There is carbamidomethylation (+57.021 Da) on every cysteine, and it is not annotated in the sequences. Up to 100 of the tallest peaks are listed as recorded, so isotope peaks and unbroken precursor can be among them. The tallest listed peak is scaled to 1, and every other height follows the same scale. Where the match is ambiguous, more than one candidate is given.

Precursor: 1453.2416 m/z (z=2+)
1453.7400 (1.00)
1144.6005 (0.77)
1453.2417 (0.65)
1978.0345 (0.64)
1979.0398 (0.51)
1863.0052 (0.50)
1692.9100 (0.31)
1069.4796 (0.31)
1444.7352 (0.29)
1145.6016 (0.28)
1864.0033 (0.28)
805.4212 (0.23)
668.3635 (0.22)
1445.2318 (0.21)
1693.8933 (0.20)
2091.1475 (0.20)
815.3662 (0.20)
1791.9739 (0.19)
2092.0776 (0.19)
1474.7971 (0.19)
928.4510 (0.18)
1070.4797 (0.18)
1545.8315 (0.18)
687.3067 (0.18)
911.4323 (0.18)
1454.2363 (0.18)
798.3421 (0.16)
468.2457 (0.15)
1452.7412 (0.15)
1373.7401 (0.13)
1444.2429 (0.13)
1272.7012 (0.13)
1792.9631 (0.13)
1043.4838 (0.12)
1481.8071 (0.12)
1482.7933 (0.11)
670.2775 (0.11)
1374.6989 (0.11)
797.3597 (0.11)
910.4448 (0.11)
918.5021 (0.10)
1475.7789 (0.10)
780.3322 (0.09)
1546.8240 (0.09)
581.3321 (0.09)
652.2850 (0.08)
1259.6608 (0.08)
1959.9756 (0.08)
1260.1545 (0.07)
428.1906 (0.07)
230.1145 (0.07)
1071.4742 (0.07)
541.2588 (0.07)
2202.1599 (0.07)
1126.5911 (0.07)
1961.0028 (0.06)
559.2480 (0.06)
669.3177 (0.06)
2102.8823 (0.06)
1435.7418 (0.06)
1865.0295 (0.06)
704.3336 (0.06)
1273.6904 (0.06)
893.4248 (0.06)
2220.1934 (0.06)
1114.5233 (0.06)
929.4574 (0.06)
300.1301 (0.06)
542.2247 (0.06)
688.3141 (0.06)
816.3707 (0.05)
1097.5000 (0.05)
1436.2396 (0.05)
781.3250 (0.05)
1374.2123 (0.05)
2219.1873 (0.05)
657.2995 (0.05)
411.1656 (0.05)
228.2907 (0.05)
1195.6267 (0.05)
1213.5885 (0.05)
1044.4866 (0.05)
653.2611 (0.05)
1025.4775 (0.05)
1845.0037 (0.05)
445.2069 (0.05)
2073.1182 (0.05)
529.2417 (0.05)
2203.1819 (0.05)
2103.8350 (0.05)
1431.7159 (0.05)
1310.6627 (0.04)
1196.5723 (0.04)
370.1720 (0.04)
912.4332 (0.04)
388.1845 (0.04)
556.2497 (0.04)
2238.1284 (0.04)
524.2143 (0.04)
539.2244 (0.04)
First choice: SATQGNQQIN(deam)AVFATTKPEIHSLSFSK
Assignment confidence: secure
Other candidates: none
Error: +2.4 ppm | Bond coverage: 20 of 26 | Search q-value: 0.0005 | Residues the ladder does not order: S1-A2, T3-Q4, P18-E19, S24-K27
Annotation:
y4: 468.25
y5: 581.33
y6: 668.36
y7: 805.42
y8: 918.50
y10: 1144.60
y11: 1272.70
y12: 1373.74
y13: 1474.80
y14: 1545.83
y15: 1692.91
y16: 1791.97
y17: 1863.01
y18: 1978.03
y19: 2091.15
y20: 2219.19
y23^2: 1259.66
y25^2: 1374.21
b4: 388.18
b5: 445.21
b6: 559.25
b7: 687.31
b8: 815.37
b9: 928.45
b10: 1043.48
b11: 1114.52
b12: 1213.59
b21: 2238.13
y10-H2O: 1126.59
y17-H2O: 1845.00
y18-NH3: 1961.00
y19-H2O: 2073.12
y20-NH3: 2202.16
b4-H2O: 370.17
b6-NH3: 542.22
b7-NH3: 670.28
b8-H2O: 797.36
b8-NH3: 798.34
b9-H2O: 910.44
b9-NH3: 911.43
b10-H2O: 1025.48
b11-NH3: 1097.50
b12-NH3: 1196.57
precursor-H2O^2: 1444.24
precursor-NH3^2: 1444.74
precursor^2: 1453.24
int(TQ): 230.11
int(QGN): 300.13
int(QGNQ): 428.19
b7 iso1: 688.31
b8 iso1: 816.37
b9-NH3 iso1: 912.43
b9 iso1: 929.46
b10 iso1: 1044.49
y10 iso1: 1145.60
y23^2 iso1: 1260.15
precursor-NH3^2 iso1: 1445.23
precursor^2 iso1: 1453.74
precursor^2 iso2: 1454.24
y14 iso1: 1546.82
y16 iso1: 1792.96
y17 iso1: 1864.00
y18 iso1: 1979.04
y20-NH3 iso1: 2203.18
y20 iso1: 2220.19

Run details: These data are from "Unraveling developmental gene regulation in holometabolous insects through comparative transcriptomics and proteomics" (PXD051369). Taxonomy: Bombyx mori. Sample conditions: material: whole animal; time: egg, freshly laid (white); stage: egg. Digest: trypsin. Measured on Orbitrap Exploris 480 (HCD).